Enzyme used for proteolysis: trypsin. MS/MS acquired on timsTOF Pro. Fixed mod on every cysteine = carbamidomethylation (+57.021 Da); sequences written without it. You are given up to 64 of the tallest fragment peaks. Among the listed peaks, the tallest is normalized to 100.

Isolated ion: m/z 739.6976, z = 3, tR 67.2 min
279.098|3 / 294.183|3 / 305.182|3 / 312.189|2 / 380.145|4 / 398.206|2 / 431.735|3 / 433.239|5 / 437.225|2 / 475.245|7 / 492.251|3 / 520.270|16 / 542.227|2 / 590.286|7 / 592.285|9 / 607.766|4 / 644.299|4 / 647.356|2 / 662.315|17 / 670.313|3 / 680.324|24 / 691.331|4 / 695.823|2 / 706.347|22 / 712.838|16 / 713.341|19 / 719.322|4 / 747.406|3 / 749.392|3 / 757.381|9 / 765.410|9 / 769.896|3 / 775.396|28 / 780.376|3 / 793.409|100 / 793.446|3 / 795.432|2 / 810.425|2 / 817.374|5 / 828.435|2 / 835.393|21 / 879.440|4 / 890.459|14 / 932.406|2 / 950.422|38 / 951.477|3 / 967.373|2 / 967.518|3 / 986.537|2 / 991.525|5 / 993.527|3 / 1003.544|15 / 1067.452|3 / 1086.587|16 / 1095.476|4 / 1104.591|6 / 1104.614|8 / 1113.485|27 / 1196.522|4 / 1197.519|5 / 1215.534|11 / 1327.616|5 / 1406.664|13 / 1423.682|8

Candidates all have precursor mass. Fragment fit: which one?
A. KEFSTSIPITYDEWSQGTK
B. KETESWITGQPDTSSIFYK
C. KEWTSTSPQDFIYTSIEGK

A, i.e. KEFSTSIPITYDEWSQGTK. In terms of matched b and y ions, the counts are 16 for A, 0 for B and 0 for C.

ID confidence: 0.99
Identified fragments:
279.098  YD internal
294.183  PIT-H2O internal
305.182  y3
312.189  PIT internal
380.145  TYD internal
433.239  y4
437.225  b8-NH3²⁺
492.251  b4
520.270  y5
607.766  y10²⁺
662.315  b6-H2O
680.324  b6
706.347  y6
712.838  y12²⁺
713.341  y12²⁺ isotope
719.322  PITYDE internal
765.410  a7
775.396  b7-H2O
793.409  b7
817.374  y7-H2O
835.393  y7
890.459  b8
932.406  y8-H2O
950.422  y8
1003.544  b9
1086.587  b10-H2O
1095.476  y9-H2O
1104.591  b10
1113.485  y9
1196.522  y10-H2O
1197.519  y10-H2O isotope
1327.616  y11
1406.664  y12-H2O